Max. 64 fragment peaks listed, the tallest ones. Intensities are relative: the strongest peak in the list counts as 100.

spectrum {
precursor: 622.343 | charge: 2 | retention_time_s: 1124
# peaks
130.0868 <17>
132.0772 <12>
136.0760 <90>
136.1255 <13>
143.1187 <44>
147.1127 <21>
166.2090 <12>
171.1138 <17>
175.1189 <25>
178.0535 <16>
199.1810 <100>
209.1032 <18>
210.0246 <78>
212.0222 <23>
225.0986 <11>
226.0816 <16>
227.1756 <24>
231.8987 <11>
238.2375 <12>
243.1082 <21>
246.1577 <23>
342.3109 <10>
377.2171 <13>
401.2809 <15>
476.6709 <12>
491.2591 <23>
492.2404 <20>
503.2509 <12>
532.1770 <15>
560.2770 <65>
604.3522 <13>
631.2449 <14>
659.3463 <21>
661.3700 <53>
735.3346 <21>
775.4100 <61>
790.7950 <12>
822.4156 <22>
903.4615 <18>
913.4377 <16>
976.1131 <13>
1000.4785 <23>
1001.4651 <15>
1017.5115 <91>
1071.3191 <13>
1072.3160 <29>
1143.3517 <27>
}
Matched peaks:
y1	175.1189
a2	199.1810
b2	227.1756
y3	377.2171
y4	491.2591
y5	604.3522
y6	661.3700
y7	775.4100
y8	903.4615
y9-NH3	1000.4785
y9	1017.5115
Peptide: LINQNGINTTR [99%]
Molecular formula: C51H90N18O18
Bond coverage: 8 of 10
Precursor neutral mass: 1242.671 Da
Stretches of unproven order: none

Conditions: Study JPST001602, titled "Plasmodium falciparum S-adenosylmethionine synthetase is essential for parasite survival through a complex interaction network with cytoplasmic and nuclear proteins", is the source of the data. Experimental condition: organism: Plasmodium falciparum; strain: NF54; extract: streptavidin pull-down of biotinylated proteins; method: nanoLC-MS/MS Orbitrap Exploris 480 DDA positive mode. Enzyme used for proteolysis: trypsin. The experiment used HCD for fragmentation.